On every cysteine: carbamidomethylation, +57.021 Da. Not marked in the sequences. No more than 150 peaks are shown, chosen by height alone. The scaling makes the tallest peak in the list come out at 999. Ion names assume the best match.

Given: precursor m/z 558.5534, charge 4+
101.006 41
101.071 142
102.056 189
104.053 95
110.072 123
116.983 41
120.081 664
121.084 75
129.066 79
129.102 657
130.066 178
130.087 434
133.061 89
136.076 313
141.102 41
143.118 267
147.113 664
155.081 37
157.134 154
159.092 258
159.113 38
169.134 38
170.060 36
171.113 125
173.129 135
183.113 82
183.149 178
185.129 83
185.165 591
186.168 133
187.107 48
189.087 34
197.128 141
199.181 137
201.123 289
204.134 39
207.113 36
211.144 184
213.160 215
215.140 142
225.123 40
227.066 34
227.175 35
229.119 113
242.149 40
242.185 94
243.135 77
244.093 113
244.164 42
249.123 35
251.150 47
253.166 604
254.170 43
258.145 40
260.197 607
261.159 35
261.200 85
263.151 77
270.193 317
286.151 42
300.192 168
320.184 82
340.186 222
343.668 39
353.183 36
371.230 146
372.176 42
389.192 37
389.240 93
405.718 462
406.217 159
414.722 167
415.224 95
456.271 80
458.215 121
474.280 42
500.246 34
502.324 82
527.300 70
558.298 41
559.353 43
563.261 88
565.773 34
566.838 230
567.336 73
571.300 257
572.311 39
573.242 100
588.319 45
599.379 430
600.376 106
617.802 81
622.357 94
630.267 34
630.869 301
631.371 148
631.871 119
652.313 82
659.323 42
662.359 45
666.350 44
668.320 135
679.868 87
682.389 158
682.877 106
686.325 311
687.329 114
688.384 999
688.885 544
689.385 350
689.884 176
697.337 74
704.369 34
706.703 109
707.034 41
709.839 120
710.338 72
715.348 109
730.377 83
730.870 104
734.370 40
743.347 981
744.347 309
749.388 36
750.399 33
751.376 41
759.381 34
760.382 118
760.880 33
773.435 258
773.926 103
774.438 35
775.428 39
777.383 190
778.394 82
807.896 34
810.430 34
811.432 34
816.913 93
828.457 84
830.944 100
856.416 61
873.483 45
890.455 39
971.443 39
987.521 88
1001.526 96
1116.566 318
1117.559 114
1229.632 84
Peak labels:
147.113: y1
260.197: y2
389.240: y3
502.324: y4
599.379: y5
300.192: y5²⁺
566.838: y9²⁺
630.869: y10²⁺
688.384: y11²⁺
773.435: y13²⁺
830.944: y14²⁺
706.703: y17³⁺
270.193: b2
456.271: b3
571.300: b4
286.151: b4²⁺
686.325: b5
343.668: b5²⁺
743.347: b6
372.176: b6²⁺
709.839: b11²⁺
816.913: b13²⁺
129.102: y1-H2O
130.087: y1-NH3
242.185: y2-H2O
371.230: y3-H2O
622.357: y10-NH3²⁺
679.868: y11-NH3²⁺
253.166: b2-NH3
668.320: b5-H2O
807.896: b13-H2O²⁺
715.348: a6
143.118: int. GL-CO
171.113: int. GL
183.149: int. PL-CO
197.128: int. LT-H2O
201.123: int. LD-CO
211.144: int. PL
215.140: int. LT
225.123: int. LE-H2O
229.119: int. LD
243.135: int. LE
244.093: int. DQ
340.186: int. PLE
458.215: int. RWN[Deamidated]
563.261: int. DQYR
573.242: int. RWN[Deamidated]D
101.071: imm. Q
102.056: imm. E
136.076: imm. Y
159.092: imm. W
254.170: b2-NH3+i
261.200: y2+i
567.336: y9²⁺+i
631.371: y10²⁺+i
631.871: y10²⁺+2i
687.329: b5+i
688.885: y11²⁺+i
689.385: y11²⁺+2i
689.884: y11²⁺+3i
707.034: y17³⁺+i
710.338: b11²⁺+i
744.347: b6+i
Suggested sequence: IRWN[Deamidated]DGLDQYRLTPLELK
Chance of being right: 99%
Modifications: deamidation on N4 | Chemical formula: C101H159N27O30 | Explained intensity: 64% | Bonds covered: 15 of 17 | Protein: Bifunctional 3'-phosphoadenosine 5'-phosphosulfate synthase 2 (PAPSS2, O95340) | Residues: 377-394 | Protein's organism: Homo sapiens | Observed mass: 2230.184 Da

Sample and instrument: Sample source (organism): Homo sapiens. Conditions of this sample: method: Q Exactive, LC-MS/MS. enzyme=trypsin. Fragmentation = HCD.